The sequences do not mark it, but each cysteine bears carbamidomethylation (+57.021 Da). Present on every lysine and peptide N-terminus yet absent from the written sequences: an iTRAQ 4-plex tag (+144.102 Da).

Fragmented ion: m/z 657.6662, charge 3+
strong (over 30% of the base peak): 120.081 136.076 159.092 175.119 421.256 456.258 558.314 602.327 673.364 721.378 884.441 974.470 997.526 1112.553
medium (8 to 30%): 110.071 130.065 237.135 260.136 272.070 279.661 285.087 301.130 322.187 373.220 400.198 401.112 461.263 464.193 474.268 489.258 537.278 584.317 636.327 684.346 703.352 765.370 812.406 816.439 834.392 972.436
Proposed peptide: DLTQAWDLYYHVFR (confident)
Monoisotopic mass: 1969.9808 Da
Explained intensity: 78%
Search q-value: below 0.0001
From protein: Serine/threonine-protein kinase mTOR (Mtor, Q9JLN9)
Protein positions: 2096-2109
Observed mass: 1969.977 Da
Fragment annotation: 175.12 y1, 322.19 y2, 421.26 y3, 558.31 y4, 279.66 y4++, 721.38 y5, 884.44 y6, 997.53 y7, 1112.55 y8, 260.14 b1, 373.22 b2, 474.27 b3, 602.33 b4, 673.36 b5, 974.47 b7, 456.26 b3-H2O, 584.32 b4-H2O, 237.14 internal HV, 301.13 internal YH, 400.20 internal YHV, 464.19 internal YYH, 110.07 imm H, 120.08 imm F, 136.08 imm Y, 159.09 imm W

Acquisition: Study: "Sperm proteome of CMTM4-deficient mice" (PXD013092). The sample under study is from Mus musculus. Recorded for this sample: material: sperm; itraq mix: Cmtm4 knockout and wild type. Enzymatic digestion was performed using trypsin. Instrument for these spectra: Q Exactive.